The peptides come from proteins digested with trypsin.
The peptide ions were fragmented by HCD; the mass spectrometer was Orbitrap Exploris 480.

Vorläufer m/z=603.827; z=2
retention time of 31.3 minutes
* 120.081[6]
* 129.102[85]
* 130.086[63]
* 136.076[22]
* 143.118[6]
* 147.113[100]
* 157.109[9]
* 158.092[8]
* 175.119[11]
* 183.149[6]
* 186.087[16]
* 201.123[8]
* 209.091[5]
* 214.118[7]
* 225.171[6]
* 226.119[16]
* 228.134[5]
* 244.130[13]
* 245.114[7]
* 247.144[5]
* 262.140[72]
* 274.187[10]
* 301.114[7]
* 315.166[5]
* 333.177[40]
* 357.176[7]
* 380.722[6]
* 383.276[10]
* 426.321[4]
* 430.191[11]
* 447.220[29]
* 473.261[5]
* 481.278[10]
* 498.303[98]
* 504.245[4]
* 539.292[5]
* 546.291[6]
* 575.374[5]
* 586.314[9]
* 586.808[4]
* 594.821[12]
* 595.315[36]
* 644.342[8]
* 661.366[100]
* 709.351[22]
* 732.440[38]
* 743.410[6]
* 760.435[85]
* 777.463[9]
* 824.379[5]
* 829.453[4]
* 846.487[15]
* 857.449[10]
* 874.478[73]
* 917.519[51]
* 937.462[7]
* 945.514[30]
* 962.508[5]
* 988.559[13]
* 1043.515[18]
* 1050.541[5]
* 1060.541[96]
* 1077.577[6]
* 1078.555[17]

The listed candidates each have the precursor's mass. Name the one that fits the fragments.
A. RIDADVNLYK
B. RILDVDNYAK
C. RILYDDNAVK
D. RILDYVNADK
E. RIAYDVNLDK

Candidate D, RILDYVNADK.

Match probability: 99%
Annotation: 147.11 (y1), 262.14 (y2), 333.18 (y3), 447.22 (y4), 546.29 (y5), 709.35 (y6), 824.38 (y7), 937.46 (y8), 1050.54 (y9), 383.28 (b3), 498.30 (b4), 661.37 (b5), 760.44 (b6), 380.72 (b6++), 874.48 (b7), 945.51 (b8), 473.26 (b8++), 1060.54 (b9), 129.10 (y1-H2O), 130.09 (y1-NH3), 244.13 (y2-H2O), 245.11 (y2-NH3), 315.17 (y3-H2O), 430.19 (y4-NH3), 481.28 (b4-NH3), 644.34 (b5-NH3), 743.41 (b6-NH3), 857.45 (b7-NH3), 1043.52 (b9-NH3), 732.44 (a6), 846.49 (a7), 917.52 (a8), 594.82 (precursor-H2O++), 595.32 (precursor-NH3++), 158.09 (int. NA-CO), 186.09 (int. NA), 214.12 (int. VN), 301.11 (int. NAD), 136.08 (Imm-Y)